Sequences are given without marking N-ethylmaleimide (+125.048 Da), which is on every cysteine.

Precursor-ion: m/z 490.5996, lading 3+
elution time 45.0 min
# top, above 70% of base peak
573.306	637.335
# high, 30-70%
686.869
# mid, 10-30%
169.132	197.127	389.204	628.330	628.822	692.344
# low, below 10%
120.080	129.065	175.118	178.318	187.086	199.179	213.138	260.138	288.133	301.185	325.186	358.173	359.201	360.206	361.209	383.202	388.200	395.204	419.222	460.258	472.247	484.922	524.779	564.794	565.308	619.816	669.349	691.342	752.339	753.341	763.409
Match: PVQPERPTGIYGR
Match probability: 99%
PTMs: none | Elemental formula: C65H104N20O19 | Theoretical neutral mass: 1468.7787 Da | Precursor mass error: -1.1 ppm | Matched intensity: 78% | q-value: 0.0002 | Peptide ends: one end was not made by the enzyme | Stretches of unproven order: P7-T8, G9-I10, Y11-G12
Annotation: 573.31 is y10++, 637.34 is y11++, 686.87 is y12++, 169.13 is a2, 628.33 is y11-H2O++, 628.82 is y11-NH3++, 197.13 is b2, 325.19 is b3, 763.41 is y7, 460.26 is y8++, 564.79 is y10-NH3++, 524.78 is y9++, 395.20 is y3, 175.12 is y1, 484.92 is parent-NH3+++, 383.20 is int PER, 565.31 is y5

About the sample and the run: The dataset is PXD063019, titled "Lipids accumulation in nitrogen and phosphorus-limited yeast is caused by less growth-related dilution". Organisms in this study: Yarrowia lipolytica and Rhodotorula toruloides. Conditions of this sample: strain: IFO0880; material: cells; method: label-free data-dependent acquisition, Orbitrap Fusion Lumos. Proteolytic enzyme: trypsin. The fragmentation method was HCD.